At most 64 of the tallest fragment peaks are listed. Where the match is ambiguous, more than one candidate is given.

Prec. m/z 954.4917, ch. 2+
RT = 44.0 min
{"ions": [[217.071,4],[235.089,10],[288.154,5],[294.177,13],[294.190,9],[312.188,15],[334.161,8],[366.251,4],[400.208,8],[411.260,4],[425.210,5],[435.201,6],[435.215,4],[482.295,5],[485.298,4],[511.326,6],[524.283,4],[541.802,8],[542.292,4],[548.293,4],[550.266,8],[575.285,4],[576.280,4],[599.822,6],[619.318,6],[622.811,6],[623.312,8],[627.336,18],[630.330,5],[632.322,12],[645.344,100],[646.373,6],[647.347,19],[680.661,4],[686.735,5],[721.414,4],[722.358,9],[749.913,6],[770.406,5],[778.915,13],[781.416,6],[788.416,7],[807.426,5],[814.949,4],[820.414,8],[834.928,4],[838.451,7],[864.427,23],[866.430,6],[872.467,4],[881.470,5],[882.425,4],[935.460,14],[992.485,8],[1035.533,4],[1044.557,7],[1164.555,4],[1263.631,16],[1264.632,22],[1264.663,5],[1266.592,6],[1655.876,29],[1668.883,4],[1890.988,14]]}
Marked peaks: y2 +SE = 235.089 | y3 +V = 334.161 | y4 +T = 435.215 | y5 +L = 548.293 | y6 +P = 645.344 | y11 = 1044.557 | b5 = 575.285 | b6 +F = 722.358 | b8 +AA = 864.427 | b9 +A = 935.460 | b10 +G = 992.485 | b12 +TA = 1164.555 | b13 +V = 1263.631 | b13++ = 632.322 | y6-H2O = 627.336 | b13-H2O++ = 623.312 | b16-H2O++ = 778.915 | b17-H2O = 1655.876 | int(TVS) = 288.154 | int(VPLT) = 411.260 | int(PYAFA) = 550.266 | b13 M+1 = 1264.632
ID: DKPYAFAAAGTAVPLTVSE 99%
Mods: none
Monoisotopic mass: 1906.9676 Da
Protein match: SapC surface layer protein (CCNA_00215, A0A0H3C4Q7)
Location: 37-55
Species: Caulobacter vibrioides
Cleavage: one end was not made by the enzyme

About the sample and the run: Sample: Caulobacter vibrioides NA1000. Experimental condition: strain: NA1000; medium: PYE. Protein cleavage by trypsin. For these measurements the instrument was timsTOF Pro.